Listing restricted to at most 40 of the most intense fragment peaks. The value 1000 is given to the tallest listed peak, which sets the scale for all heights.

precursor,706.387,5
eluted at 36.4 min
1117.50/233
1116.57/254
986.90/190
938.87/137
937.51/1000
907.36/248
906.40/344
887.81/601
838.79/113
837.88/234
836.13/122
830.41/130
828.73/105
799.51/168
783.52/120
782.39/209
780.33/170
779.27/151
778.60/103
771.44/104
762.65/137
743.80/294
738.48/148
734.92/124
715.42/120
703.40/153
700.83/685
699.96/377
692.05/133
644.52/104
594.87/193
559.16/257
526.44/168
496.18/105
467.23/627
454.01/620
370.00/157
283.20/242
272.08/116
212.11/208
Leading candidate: LFEAAKWTAETVKGAAVVVASPNAPIPATDLHPR
Chance of being right: 0.90
Close rivals: -
Modifications: none
Theoretical neutral mass: 3526.8936 Da
Intensity explained: 44%
Cleavages seen: 8 of 33
Protein match: RNAi-Induced Longevity (ril-1, O17694)
Taxon: Caenorhabditis elegans
Ion assignments:
mz,ion
272.08,y2
370.00,y6(2+)
454.01,y8(2+)
699.96,y13(2+)
738.48,y6 or b13(2+)
837.88,b16(2+) or y25(3+)
887.81,b17(2+)
906.40,y8
907.36,y8 13C
937.51,b18(2+)
986.90,b19(2+)
1116.57,y10

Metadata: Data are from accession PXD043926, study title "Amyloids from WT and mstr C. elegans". Sampled organism(s): Caenorhabditis elegans. Sample details: strain: N2; genotype: wild type; material: whole worms; time: young adult; extract: amyloid enrichment (water-recovered, NaCl-precipitated insoluble fraction). Cleaved with trypsin. The fragmentation method was HCD, and the measurements were made on Orbitrap Fusion Lumos. Fragments were measured at unit resolution, so match them within 0.5 m/z.